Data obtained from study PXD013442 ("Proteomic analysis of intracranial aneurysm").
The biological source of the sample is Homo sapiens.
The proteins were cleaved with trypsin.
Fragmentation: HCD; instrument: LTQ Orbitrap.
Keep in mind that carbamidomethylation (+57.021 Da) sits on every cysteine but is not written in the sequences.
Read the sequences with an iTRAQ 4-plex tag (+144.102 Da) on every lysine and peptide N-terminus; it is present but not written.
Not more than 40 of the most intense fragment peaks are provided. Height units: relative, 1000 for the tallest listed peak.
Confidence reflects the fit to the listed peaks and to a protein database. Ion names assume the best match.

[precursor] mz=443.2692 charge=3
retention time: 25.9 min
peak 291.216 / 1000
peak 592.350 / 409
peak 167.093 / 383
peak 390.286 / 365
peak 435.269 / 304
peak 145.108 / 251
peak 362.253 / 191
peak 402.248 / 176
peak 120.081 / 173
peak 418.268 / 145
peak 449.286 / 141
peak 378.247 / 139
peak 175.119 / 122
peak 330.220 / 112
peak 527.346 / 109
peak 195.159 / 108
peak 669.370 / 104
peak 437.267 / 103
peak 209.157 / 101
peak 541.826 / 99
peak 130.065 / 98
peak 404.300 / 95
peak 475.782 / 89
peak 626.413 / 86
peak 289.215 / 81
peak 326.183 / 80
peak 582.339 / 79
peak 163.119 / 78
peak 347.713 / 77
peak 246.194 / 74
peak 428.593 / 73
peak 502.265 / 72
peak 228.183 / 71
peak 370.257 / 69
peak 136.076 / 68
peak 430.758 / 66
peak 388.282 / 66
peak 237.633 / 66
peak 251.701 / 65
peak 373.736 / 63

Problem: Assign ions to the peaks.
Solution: 291.216 y1 | 435.269 y3 | 145.108 intact tag | 120.081 F immonium | 378.247 y2 | 330.220 b3++ | 669.370 y5 | 437.267 parent-H2O+++ | 209.157 b1++ | 475.782 b6++ | 326.183 y5-H2O++ | 582.339 y4 | 373.736 b4++

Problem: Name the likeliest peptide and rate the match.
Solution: KIESFGSK (99%)

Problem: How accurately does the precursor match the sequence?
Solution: The calculated m/z comes out at 443.2697, for an error of -1.1 ppm.

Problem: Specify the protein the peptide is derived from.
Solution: Peptidyl-prolyl cis-trans isomerase F, mitochondrial (PPIF, P30405), residues 183 to 190.